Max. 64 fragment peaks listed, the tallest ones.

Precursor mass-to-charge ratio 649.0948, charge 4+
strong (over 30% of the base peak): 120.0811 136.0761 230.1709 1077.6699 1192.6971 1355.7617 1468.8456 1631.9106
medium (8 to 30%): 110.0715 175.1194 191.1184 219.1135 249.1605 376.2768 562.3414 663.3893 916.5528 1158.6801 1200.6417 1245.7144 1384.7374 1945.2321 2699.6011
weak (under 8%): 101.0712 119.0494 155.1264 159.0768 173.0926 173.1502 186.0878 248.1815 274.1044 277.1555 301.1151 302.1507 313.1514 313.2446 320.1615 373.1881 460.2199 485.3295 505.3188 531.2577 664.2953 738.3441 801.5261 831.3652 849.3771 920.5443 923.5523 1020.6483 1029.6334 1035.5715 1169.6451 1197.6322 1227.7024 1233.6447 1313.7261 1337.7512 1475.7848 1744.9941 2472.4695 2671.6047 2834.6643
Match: FATASADGQIYIYDGK[TMT6plex]TGEK[TMT6plex]
Confidence in the match: 0.99
Mods: a TMT 6/10/11-plex tag on K16 and a TMT 6/10/11-plex tag on K20; Molecular formula: C111[13C]8H183N25[15N]2O37; Calculated mass: 2592.3477 Da; Precursor mass error: +0.9 ppm; Share of listed intensity explained: 76%; Observed mass: 2592.350 Da
Identified fragments: 136.08 = imm(Y), 1355.76 = y8, 1077.67 = y6, 230.17 = tag ion, 1192.70 = y7, 1468.85 = y9, 1631.91 = y10, 120.08 = imm(F), 376.28 = y1, 249.16 = int IY-CO, 191.12 = a2, 219.11 = b2, 562.34 = y3, 663.39 = y4, 302.15 = b3-H2O, 831.37 = b9-H2O, 1744.99 = y11, 277.16 = int IY, 320.16 = b3, 301.12 = int DGQ, 186.09 = int GQ, 849.38 = b9, 373.19 = b4-H2O, 173.09 = int AT, 159.08 = int AS, 505.32 = y2, 460.22 = b5-H2O, 101.07 = imm(Q), 1020.65 = y5, 274.10 = int SAD, 1337.75 = y8-H2O, 531.26 = b6-H2O, 664.30 = b7

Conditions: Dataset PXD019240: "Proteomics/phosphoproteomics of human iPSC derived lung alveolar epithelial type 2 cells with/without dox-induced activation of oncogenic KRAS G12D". The sample was prepared from Homo sapiens. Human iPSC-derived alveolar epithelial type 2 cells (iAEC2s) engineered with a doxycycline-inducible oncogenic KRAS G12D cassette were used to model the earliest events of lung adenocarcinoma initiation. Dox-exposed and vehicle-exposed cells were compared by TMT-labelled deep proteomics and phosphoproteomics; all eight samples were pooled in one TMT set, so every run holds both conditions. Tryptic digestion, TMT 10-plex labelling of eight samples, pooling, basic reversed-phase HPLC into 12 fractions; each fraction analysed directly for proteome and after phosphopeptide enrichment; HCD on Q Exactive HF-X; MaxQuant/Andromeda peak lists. Sample details: strain: iPSC line with NKX2-1 GFP and SFTPC tdTomato reporters; material: iPSC-derived alveolar epithelial type 2 cells; genotype: doxycycline-inducible KRAS G12D in AAVS1; extract: whole proteome; tmt mix: doxycycline vs vehicle. The proteins had been digested by trypsin. Run on Q Exactive HF-X. Peaks come from MaxQuant's processed lists, in which most multiply charged fragments are given as 1+.